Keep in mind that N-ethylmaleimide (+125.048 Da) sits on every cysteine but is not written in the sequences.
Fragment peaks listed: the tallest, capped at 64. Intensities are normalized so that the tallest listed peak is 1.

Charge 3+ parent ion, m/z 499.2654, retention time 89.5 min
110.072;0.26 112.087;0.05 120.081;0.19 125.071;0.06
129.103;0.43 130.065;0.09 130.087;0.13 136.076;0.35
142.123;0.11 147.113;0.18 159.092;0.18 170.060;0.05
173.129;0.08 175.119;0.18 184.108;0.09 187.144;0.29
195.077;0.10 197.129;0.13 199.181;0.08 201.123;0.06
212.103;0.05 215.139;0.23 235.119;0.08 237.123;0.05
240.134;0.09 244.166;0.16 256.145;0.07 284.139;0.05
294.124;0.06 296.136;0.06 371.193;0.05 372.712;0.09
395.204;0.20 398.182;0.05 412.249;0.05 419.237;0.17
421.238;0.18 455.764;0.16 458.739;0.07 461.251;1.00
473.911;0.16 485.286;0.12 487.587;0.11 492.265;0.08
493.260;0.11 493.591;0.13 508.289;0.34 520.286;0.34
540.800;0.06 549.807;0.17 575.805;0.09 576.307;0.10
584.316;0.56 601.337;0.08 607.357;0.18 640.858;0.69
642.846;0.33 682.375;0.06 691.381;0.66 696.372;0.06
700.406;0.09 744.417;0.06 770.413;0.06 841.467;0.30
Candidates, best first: {"NPWEKPHVLYGR": "confident"}
PTMs: none | Elemental formula: C70H102N20O17 | Monoisotopic mass: 1494.7732 Da | Error: +0.8 ppm | Matched intensity: 42% | Bond coverage: 10 of 11 | Residues whose order the peaks leave open: Y10-G11
Peak assignments: 110.072: imm(H), 112.087: imm(R-17), 136.076: imm(Y), 159.092: imm(W), 175.119: y1, 184.108: a2, 195.077: b2-17, 212.103: b2, 372.712: y6^2+, 395.204: y3, 398.182: b3, 421.238: y7^2+, 461.251: y11^3+, 485.286: y8^2+, 493.260: prec-18^3+, 493.591: prec-17^3+, 508.289: y4, 540.800: y9-18^2+, 549.807: y9^2+, 607.357: y5, 642.846: y10^2+, 744.417: y6, 841.467: y7

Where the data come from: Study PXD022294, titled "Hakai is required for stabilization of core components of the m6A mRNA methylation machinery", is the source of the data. The material is from Drosophila melanogaster. Recorded for this sample: strain: S2R+; material: cells; genotype: control knockdown (lacZ dsRNA). Enzyme used for proteolysis: trypsin. MS2 spectra: HCD, acquired on Q Exactive Plus.